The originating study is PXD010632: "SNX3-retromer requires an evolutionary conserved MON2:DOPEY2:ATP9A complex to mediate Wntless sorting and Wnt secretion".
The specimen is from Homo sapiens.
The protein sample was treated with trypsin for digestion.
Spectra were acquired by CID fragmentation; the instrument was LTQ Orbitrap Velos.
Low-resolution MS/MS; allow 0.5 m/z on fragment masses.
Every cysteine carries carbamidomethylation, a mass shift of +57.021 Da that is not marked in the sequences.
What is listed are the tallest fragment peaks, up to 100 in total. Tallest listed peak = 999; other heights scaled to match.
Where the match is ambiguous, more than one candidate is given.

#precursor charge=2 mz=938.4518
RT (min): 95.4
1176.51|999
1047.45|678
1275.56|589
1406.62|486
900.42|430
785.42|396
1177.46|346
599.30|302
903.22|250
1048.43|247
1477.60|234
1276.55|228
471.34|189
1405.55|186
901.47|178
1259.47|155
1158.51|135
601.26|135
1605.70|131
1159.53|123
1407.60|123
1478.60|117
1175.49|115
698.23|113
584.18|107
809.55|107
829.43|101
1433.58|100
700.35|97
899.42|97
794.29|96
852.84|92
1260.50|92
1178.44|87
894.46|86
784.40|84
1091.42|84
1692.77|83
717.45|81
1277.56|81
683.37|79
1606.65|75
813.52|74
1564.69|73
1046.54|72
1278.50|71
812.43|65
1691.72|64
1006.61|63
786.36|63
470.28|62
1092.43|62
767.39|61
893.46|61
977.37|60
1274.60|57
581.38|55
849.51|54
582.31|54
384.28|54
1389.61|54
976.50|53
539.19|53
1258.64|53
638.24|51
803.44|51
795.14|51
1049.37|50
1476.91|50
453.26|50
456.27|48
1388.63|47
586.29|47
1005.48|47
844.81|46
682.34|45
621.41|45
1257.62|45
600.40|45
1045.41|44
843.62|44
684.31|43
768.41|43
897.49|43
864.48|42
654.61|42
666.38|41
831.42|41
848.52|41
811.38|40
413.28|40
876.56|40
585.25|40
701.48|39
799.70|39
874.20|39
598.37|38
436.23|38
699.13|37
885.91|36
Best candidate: NGVQAMVEFDSVQSAQR[+10.0083]
Estimated probability: 99%
Theoretical neutral mass: 1874.8820 Da; Mass error: +3.7 ppm; Share of listed intensity explained: 73%; From protein: Heterogeneous nuclear ribonucleoprotein L (HNRNPL, P14866); Position in protein: 230-246; Organism: Homo sapiens; Stretches of unproven order: N1-G2, A15-Q16
Ion assignments: 384.28 -> y3; 470.28 -> b5; 471.34 -> y4; 584.18 -> b6-NH3; 585.25 -> b6-NH3 isotope; 599.30 -> y5; 600.40 -> y5 isotope; 601.26 -> b6; 638.24 -> y11++; 682.34 -> b7-H2O; 683.37 -> b7-NH3; 684.31 -> b7-NH3 isotope; 698.23 -> y6; 699.13 -> y6 isotope; 700.35 -> b7; 701.48 -> b7 isotope; 767.39 -> y7-H2O; 785.42 -> y7; 786.36 -> y7 isotope; 794.29 -> y14-H2O++; 803.44 -> y14++; 811.38 -> b8-H2O; 829.43 -> b8; 852.84 -> y15++; 900.42 -> y8; 901.47 -> y8 isotope; 976.50 -> b9; 1047.45 -> y9; 1048.43 -> y9 isotope; 1091.42 -> b10; 1092.43 -> b10 isotope; 1158.51 -> y10-H2O; 1176.51 -> y10; 1177.46 -> y10 isotope; 1257.62 -> y11-H2O; 1258.64 -> y11-NH3; 1259.47 -> b12-H2O; 1275.56 -> y11; 1276.55 -> y11 isotope; 1277.56 -> b12; 1278.50 -> b12 isotope; 1389.61 -> y12-NH3; 1405.55 -> b13; 1406.62 -> y12; 1407.60 -> y12 isotope; 1477.60 -> y13; 1478.60 -> y13 isotope; 1605.70 -> y14; 1606.65 -> y14 isotope; 1691.72 -> b16; 1692.77 -> b16 isotope